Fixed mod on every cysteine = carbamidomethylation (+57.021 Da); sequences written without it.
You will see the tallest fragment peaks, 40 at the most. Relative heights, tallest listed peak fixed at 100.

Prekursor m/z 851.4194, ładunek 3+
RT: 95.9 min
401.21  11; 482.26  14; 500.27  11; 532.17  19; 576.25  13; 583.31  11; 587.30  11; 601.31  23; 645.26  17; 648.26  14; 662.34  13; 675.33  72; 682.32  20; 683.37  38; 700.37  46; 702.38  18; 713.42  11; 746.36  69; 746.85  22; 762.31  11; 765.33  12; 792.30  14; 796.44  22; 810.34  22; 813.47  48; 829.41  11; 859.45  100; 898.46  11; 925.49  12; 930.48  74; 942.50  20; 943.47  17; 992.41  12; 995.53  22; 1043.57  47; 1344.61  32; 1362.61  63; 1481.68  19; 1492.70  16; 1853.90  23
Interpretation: LGTEVTVLEAM(+15.99)DSFLALADQDVAK (90%)
PTMs: oxidation on M11
Calculated mass: 2551.2727 Da
Precursor mass error: -14.2 ppm
Matched intensity: 57%
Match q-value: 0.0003
Observed mass: 2551.236 Da
Residues whose order the peaks leave open: L1-V5, A10-F14, D19-K24
Matched peaks: 482.26 (b5-H2O) | 500.27 (b5) | 583.31 (b6-H2O) | 587.30 (y11-NH3++) | 601.31 (b6) | 675.33 (y6) | 700.37 (b7) | 746.36 (y7) | 813.47 (b8) | 859.45 (y8) | 930.48 (y9) | 942.50 (b9) | 995.53 (b10-H2O) | 1043.57 (y10) | 1344.61 (b13-H2O)

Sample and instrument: The proteins had been digested by trypsin. Instrument used: timsTOF Pro.